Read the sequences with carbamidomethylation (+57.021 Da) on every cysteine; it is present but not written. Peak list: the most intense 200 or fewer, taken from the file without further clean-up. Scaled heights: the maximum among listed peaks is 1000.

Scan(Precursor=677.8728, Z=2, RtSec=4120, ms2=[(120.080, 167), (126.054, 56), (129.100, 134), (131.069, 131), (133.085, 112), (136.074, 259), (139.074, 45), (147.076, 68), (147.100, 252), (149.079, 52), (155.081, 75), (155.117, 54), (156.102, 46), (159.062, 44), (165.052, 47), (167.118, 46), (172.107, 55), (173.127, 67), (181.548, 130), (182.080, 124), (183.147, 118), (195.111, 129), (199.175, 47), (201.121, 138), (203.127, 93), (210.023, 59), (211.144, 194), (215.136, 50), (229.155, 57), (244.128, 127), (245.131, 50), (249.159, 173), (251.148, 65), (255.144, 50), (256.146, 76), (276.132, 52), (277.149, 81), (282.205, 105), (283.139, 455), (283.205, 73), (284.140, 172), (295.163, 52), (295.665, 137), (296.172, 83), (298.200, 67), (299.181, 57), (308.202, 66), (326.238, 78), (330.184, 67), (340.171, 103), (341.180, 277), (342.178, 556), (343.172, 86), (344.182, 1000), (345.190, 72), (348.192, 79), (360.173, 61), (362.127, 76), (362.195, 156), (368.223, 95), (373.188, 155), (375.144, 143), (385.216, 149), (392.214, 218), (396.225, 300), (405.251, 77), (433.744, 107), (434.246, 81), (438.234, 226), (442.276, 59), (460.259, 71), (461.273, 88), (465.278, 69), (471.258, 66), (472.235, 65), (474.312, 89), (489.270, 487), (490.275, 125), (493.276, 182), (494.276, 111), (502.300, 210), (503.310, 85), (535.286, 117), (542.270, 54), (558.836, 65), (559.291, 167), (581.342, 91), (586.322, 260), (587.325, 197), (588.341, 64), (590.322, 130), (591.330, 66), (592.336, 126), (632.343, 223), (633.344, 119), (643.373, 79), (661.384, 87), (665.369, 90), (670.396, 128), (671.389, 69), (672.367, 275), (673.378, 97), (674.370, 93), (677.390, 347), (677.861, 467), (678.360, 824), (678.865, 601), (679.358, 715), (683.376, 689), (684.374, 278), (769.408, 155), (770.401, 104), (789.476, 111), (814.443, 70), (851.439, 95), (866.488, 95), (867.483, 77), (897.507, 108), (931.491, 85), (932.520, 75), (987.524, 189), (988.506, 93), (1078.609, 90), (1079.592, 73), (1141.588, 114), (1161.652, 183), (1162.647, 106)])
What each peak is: y1 = 182.080 | y2 = 295.163 | y3 = 392.214 | y4 = 489.270 | y5 = 586.322 | y6 = 683.376 | y10 = 1078.609 | b2 = 277.149 | b5 = 559.291 | b6 = 672.367 | b7 = 769.408 | b8 = 866.488 | y4-18 = 471.258 | b5-17 = 542.270 | a2 = 249.159 | int PGQ = 283.139 | int LPGQ = 396.225 | int LPPP = 405.251 | int PGQLP = 493.276 | int PPPPL = 502.300 | immonium Y = 136.074 | int PGQ+i = 284.140 | y4+i = 490.275 | int PGQLP+i = 494.276 | y5+i = 587.325 | y6+i = 684.374
Peptide candidates:
1. YLPGQLPPPPLY (0.99)
Modifications: none; Formula: C68H99N13O16; Calculated monoisotopic mass: 1353.7333 Da; Mass error: -1.6 ppm; Explained intensity: 28%; Cleavages seen: 8 of 11; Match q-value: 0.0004; Protein match: Opiorphin prepropeptide (OPRPN, Q99935); Location: 29-40; Organism: Homo sapiens; Residues the ladder does not order: Y1-L2, P3-Q5

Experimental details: The biological source of the sample is Homo sapiens. Recorded for this sample: material: tear fluid; extract: endogenous peptides (10 kDa filtrate). Measurement was carried out with no protease digestion. Data were collected with HCD fragmentation on Orbitrap Eclipse.